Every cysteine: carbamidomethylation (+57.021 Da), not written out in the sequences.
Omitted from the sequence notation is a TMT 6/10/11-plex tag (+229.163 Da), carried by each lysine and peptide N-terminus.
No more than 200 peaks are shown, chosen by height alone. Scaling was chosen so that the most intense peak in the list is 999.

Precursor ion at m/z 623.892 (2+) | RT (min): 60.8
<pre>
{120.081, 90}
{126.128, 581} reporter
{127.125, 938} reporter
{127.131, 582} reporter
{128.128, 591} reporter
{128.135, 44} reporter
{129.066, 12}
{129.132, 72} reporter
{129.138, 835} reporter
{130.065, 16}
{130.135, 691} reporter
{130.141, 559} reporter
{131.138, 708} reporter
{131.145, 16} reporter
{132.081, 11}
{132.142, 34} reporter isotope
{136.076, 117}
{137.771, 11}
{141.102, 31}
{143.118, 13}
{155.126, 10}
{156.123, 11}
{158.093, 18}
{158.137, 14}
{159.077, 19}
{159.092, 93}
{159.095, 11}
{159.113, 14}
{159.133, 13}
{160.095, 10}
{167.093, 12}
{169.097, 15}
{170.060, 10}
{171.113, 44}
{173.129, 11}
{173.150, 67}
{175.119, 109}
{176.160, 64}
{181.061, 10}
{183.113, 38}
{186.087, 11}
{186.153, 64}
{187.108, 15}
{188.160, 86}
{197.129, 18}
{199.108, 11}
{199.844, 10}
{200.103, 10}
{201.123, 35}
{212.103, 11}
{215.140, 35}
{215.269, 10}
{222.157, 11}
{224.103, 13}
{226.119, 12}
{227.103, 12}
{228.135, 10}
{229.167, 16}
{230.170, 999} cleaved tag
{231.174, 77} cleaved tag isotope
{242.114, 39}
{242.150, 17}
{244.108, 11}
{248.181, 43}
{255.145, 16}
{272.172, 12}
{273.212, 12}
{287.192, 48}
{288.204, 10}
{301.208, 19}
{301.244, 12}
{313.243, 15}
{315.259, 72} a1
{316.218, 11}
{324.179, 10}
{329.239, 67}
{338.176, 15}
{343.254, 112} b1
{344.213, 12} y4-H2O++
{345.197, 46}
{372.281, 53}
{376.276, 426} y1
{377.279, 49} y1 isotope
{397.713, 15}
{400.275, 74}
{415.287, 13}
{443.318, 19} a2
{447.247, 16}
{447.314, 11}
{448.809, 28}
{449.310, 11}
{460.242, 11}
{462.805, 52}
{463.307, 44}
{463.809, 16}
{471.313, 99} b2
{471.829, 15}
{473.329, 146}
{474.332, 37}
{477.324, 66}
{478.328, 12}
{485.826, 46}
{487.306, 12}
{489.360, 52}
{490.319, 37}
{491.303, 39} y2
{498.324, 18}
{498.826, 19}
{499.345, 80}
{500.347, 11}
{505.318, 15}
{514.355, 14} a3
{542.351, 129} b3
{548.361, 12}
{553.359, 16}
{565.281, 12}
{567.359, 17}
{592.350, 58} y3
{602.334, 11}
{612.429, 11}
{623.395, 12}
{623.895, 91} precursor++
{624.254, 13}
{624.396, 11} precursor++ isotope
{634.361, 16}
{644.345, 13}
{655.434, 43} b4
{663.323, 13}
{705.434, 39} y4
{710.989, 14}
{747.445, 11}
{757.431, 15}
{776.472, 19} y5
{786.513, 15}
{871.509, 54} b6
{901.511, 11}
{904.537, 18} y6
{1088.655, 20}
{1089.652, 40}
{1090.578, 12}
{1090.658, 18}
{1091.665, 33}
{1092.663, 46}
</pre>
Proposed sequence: LQAITDK
Estimated probability: 99%
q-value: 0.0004; Taxon: Mus musculus

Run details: Species: Mus musculus. Sample details: material: liver. Cleaved with trypsin. Data were collected on Q Exactive HF.